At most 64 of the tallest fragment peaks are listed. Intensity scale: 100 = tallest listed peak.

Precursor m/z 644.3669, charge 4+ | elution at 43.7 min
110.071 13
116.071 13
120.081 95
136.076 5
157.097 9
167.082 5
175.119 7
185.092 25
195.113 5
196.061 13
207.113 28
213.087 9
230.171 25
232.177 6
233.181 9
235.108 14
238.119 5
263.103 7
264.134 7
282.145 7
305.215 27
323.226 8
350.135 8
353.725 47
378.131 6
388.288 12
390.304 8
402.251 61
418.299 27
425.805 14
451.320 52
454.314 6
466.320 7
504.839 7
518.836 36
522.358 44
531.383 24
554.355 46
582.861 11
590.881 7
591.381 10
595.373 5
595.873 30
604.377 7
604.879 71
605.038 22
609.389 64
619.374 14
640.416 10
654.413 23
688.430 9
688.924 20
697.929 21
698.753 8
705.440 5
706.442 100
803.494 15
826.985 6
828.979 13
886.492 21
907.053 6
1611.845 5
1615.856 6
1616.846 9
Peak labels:
  120.081 F immonium
  157.097 PS-CO internal
  167.082 PS-H2O internal
  185.092 PS internal
  195.113 PP internal
  207.113 SF-CO internal
  213.087 DP internal
  235.108 SF internal
  263.103 FD internal
  264.134 PPS-H2O internal
  282.145 PPS internal
  305.215 tag ion
  350.135 SFD internal
  353.725 y4 2+
  378.131 FDD internal
  390.304 a1
  402.251 y5 2+
  418.299 b1
  425.805 b2 2+
  451.320 y1
  454.314 b3 2+
  518.836 b4 2+
  522.358 y2
  554.355 b5 2+
  591.381 y3-H2O
  595.873 b6-H2O 2+
  604.879 b6 2+
  609.389 y3
  619.374 K[TMTpro]GE internal
  654.413 b7 2+
  688.430 y4-H2O
  688.924 b8-H2O 2+
  697.929 b8 2+
  706.442 y4
  803.494 y5
  828.979 b10 2+
  886.492 b11 2+
Candidates:
1. [TMTpro]-LK[TMTpro]GEATVSFDDPPSAK[TMTpro]	99%
Mods: a TMTpro tag on the N-terminus, a TMTpro tag on K2 and a TMTpro tag on K16
Formula: C97[13C]21H191N21[15N]6O35
Precursor mass error: -5.3 ppm
Intensity explained: 79%
Backbone bonds with an ion: 14 of 15
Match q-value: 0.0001
From protein: RNA-binding protein FUS (FUS, P35637)
Position in protein: 333-348
Protein's organism: Homo sapiens

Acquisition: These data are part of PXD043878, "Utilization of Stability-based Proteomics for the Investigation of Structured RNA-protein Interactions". The sample was sourced from Homo sapiens. Sample details: strain: LNCaP; material: nuclear lysate. Proteins were digested with trypsin. Fragmentation was carried out by HCD, with Orbitrap Exploris 480 as the instrument.